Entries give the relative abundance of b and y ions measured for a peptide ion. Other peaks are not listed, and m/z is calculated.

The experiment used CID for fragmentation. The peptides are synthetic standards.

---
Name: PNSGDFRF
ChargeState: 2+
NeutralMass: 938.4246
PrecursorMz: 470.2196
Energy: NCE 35
peakList:
  166.086: 19.0  # y1
  212.103: 57.0  # b2
  299.135: 19.0  # b3
  321.156: 4.0  # y5^2+
  322.187: 53.0  # y2
  356.156: 10.0  # b4
  364.672: 7.0  # y6^2+
  387.680: 39.0  # b7^2+
  421.693: 3.0  # y7^2+
  584.283: 10.0  # y4
  618.252: 2.0  # b6
  641.304: 26.0  # y5
  728.336: 100.0  # y6
  774.353: 11.0  # b7
  842.379: 30.0  # y7

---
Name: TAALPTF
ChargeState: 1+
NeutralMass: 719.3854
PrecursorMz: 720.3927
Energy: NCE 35
peakList:
  244.129: 3.0  # b3
  267.134: 5.0  # y2
  357.213: 5.0  # b4
  364.187: 100.0  # y3
  454.266: 2.0  # b5
  477.271: 8.0  # y4
  548.308: 4.0  # y5
  555.314: 7.0  # b6

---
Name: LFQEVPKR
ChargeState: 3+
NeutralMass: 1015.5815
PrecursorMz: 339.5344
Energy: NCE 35
peakList:
  175.119: 1.0  # y1
  200.637: 2.0  # y3^2+
  250.171: 8.0  # y4^2+
  261.160: 16.0  # b2
  314.692: 3.0  # y5^2+
  378.722: 84.0  # y6^2+
  400.267: 5.0  # y3
  452.256: 100.0  # y7^2+
  499.335: 1.0  # y4
  518.261: 2.0  # b4
  628.378: 2.0  # y5

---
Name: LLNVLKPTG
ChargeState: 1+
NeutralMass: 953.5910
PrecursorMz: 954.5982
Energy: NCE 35
peakList:
  274.140: 1.0  # y3
  341.218: 21.0  # b3
  402.235: 16.0  # y4
  440.287: 68.0  # b4
  515.319: 6.0  # y5
  553.371: 100.0  # b5
  614.387: 2.0  # y6
  681.466: 19.0  # b6
  728.430: 6.0  # y7
  778.519: 7.0  # b7
  841.514: 2.0  # y8
  879.566: 24.0  # b8

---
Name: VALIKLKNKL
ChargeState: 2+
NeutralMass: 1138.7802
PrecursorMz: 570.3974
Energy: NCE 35
peakList:
  171.113: 5.0  # b2
  260.197: 5.0  # y2
  284.197: 28.0  # b3
  372.261: 5.0  # y6^2+
  374.240: 10.0  # y3
  383.781: 2.0  # b7^2+
  397.281: 10.0  # b4
  428.803: 13.0  # y7^2+
  440.803: 5.0  # b8^2+
  485.345: 60.0  # y8^2+
  502.335: 21.0  # y4
  504.850: 100.0  # b9^2+
  520.863: 43.0  # y9^2+
  525.376: 18.0  # b5
  615.419: 28.0  # y5
  638.460: 19.0  # b6
  743.514: 48.0  # y6
  766.555: 22.0  # b7
  856.598: 26.0  # y7
  880.598: 10.0  # b8
  969.682: 10.0  # y8
  1008.693: 1.0  # b9
  1040.719: 2.0  # y9

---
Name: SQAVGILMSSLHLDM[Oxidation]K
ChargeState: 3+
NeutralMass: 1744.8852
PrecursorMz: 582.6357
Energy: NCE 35
peakList:
  216.098: 10.0  # b2
  287.135: 7.0  # b3
  294.148: 2.0  # y2
  386.203: 3.0  # b4
  430.221: 1.0  # y7^2+
  539.257: 6.0  # y9^2+
  556.309: 2.0  # b6
  595.799: 4.0  # y10^2+
  652.341: 3.0  # y11^2+
  680.852: 23.0  # y12^2+
  726.879: 2.0  # b14^2+
  730.386: 25.0  # y13^2+
  765.905: 100.0  # y14^2+
  800.433: 1.0  # b8

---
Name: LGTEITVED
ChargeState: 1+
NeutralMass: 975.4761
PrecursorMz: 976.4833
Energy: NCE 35
peakList:
  401.203: 10.0  # b4
  463.203: 7.5  # y4
  514.287: 22.5  # b5
  576.288: 10.0  # y5
  615.335: 22.5  # b6
  705.330: 2.5  # y6
  714.403: 100.0  # b7
  843.446: 65.0  # b8

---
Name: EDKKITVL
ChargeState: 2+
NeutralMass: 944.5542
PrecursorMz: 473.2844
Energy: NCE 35
peakList:
  231.170: 19.4  # y2
  245.077: 7.5  # b2
  251.137: 1.5  # b4^2+
  332.218: 6.0  # y3
  351.250: 77.6  # y6^2+
  358.203: 10.4  # b6^2+
  373.172: 4.5  # b3
  407.737: 70.2  # b7^2+
  408.763: 46.3  # y7^2+
  445.302: 100.0  # y4
  501.267: 1.5  # b4
  573.397: 13.4  # y5
  614.351: 6.0  # b5
  701.492: 16.4  # y6
  715.398: 7.5  # b6
  814.467: 17.9  # b7

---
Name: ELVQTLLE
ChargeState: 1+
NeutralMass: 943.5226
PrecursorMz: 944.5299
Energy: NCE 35
peakList:
  342.202: 2.0  # b3
  470.261: 6.0  # b4
  475.276: 4.0  # y4
  571.309: 11.0  # b5
  603.335: 12.0  # y5
  684.393: 80.0  # b6
  702.403: 6.0  # y6
  797.477: 100.0  # b7

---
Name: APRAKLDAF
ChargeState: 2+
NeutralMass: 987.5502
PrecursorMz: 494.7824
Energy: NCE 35
peakList:
  166.086: 12.0  # y1
  169.097: 2.0  # b2
  237.123: 14.0  # y2
  262.669: 4.0  # b5^2+
  297.168: 3.0  # y5^2+
  319.211: 13.0  # b6^2+
  325.198: 9.0  # b3
  332.687: 11.0  # y6^2+
  352.150: 2.0  # y3
  376.724: 99.0  # b7^2+
  396.235: 8.0  # b4
  410.737: 7.0  # y7^2+
  412.243: 100.0  # b8^2+
  459.264: 21.0  # y8^2+
  465.234: 9.0  # y4
  524.330: 29.0  # b5
  593.329: 7.0  # y5
  637.414: 40.0  # b6
  664.366: 9.0  # y6
  752.441: 44.0  # b7
  820.468: 3.0  # y7
  823.478: 8.0  # b8
  917.520: 1.0  # y8

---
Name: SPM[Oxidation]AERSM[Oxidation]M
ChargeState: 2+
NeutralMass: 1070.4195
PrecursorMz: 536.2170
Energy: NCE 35
peakList:
  185.092: 5.7  # b2
  297.094: 8.6  # y2
  332.127: 8.6  # b3
  370.657: 2.9  # y6^2+
  384.126: 14.3  # y3
  388.174: 5.7  # b7^2+
  403.165: 22.9  # b4
  444.175: 80.0  # y7^2+
  461.691: 88.6  # b8^2+
  492.701: 100.0  # y8^2+
  669.269: 37.1  # y5
  688.308: 20.0  # b6
  740.307: 77.1  # y6
  775.340: 11.4  # b7
  887.342: 28.6  # y7
  922.376: 11.4  # b8

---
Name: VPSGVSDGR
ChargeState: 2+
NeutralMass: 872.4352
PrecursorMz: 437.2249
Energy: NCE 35
peakList:
  197.128: 6.0  # b2
  232.140: 27.0  # y2
  284.160: 2.0  # b3
  339.164: 2.0  # y7^2+
  341.182: 3.0  # b4
  347.167: 1.0  # y3
  387.691: 100.0  # y8^2+
  533.268: 4.0  # y5
  590.289: 7.0  # y6
  642.309: 16.0  # b7
  677.321: 25.0  # y7
  774.374: 4.0  # y8

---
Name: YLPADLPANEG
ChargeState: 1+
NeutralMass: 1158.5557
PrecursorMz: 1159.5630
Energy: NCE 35
peakList:
  487.215: 53.0  # y5
  560.271: 2.0  # b5
  600.299: 9.0  # y6
  673.356: 14.0  # b6
  715.326: 2.0  # y7
  770.408: 1.0  # b7
  841.445: 6.0  # b8
  883.416: 100.0  # y9
  955.488: 10.0  # b9
  996.500: 2.0  # y10
  1084.531: 34.0  # b10

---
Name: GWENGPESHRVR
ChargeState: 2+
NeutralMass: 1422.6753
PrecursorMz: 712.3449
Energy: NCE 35
peakList:
  244.108: 11.0  # b2
  274.187: 7.0  # y2
  373.151: 2.0  # b3
  392.215: 1.0  # y6^2+
  430.288: 4.0  # y3
  440.741: 9.0  # y7^2+
  469.252: 15.0  # y8^2+
  487.194: 5.0  # b4
  497.704: 2.0  # b9^2+
  526.273: 100.0  # y9^2+
  544.215: 5.0  # b5
  567.347: 9.0  # y4
  575.755: 6.0  # b10^2+
  590.794: 13.0  # y10^2+
  625.289: 7.0  # b11^2+
  641.268: 1.0  # b6
  654.379: 43.0  # y5
  683.834: 12.0  # y11^2+
  770.310: 3.0  # b7
  857.342: 2.0  # b8
  880.475: 4.0  # y7
  937.496: 3.0  # y8
  994.401: 4.0  # b9
  1051.539: 2.0  # y9
  1150.502: 12.0  # b10
  1249.571: 20.0  # b11